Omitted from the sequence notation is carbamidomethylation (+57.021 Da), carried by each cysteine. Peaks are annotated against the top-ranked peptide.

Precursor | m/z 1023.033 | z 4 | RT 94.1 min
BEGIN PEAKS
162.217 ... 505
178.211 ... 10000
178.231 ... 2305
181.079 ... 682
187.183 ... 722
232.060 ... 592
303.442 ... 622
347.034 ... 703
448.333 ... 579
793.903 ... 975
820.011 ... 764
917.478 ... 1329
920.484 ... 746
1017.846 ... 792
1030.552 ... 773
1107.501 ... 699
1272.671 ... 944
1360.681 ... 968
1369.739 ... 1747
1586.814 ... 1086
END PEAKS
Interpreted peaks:
ion	m/z
y8+	917.478
y9+	1030.552
y11+	1272.671
b22++	1360.681
y12+	1369.739
b26++	1586.814
Best candidate: RIEGEVNEILFCQLHPEQK(+114.04)LATPELLETAQALER
Reliability: 60%
Lower-ranked matches: anything else [40%]
Observed mass: 4088.103 Da

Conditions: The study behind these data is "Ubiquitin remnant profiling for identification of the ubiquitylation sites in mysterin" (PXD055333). This one is from Homo sapiens. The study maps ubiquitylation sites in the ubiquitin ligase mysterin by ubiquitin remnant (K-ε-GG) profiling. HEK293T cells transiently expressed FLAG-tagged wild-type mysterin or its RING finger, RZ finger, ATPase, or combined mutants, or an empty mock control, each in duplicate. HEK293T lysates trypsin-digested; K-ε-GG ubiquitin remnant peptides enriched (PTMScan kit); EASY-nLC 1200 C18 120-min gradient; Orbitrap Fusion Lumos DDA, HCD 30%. Conditions of this sample: strain: HEK293T; material: cells; genotype: mysterin wild type overexpression; extract: K-ε-GG ubiquitin remnant peptide enrichment. Proteolytic enzyme: trypsin. The peptide ions were fragmented by HCD; the mass spectrometer was Orbitrap Fusion Lumos.